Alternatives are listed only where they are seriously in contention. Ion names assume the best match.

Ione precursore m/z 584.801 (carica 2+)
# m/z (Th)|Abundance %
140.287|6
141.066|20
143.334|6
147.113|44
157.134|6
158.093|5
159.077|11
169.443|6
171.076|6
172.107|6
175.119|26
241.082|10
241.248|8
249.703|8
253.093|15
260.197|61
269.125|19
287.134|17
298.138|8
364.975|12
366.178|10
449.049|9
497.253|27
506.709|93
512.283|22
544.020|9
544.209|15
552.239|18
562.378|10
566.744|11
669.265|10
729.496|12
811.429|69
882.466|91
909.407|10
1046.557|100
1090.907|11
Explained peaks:
147.113 y1 +K
260.197 y2 +L
512.283 y4 +HD
811.429 y7 +GEI
882.466 y8 +A
159.077 b2 +GT
287.134 b3 +Q
909.407 b9
497.253 y9-NH3(2+)
141.066 b2-H2O
269.125 b3-H2O
253.093 int. HD
366.178 int. IHD
Leading candidate: GTQAGEIHDLK (99%)
Modified residues: none
Calculated mass: 1167.5884 Da
Explained intensity: 50%
Backbone bonds with an ion: 6 of 10
From protein: ELKS/Rab6-interacting/CAST family member 1 (Erc1, Q99MI1)
Location: 553-563
Species: Mus musculus
Precursor neutral mass: 1167.587 Da
Stretches of unproven order: G1-T2, G5-I7, H8-D9

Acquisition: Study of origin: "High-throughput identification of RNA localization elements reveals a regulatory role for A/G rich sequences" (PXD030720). The sample is from Mus musculus. Experimental condition: material: RNA pull-down eluate from differentiated neuronal cell lysate; extract: desthiobiotinylated RNA affinity purification. For digestion, trypsin was used. Analysis was carried out on Q Exactive HF. Processing: isotope clusters collapsed and converted to charge 1; other peaks left as measured.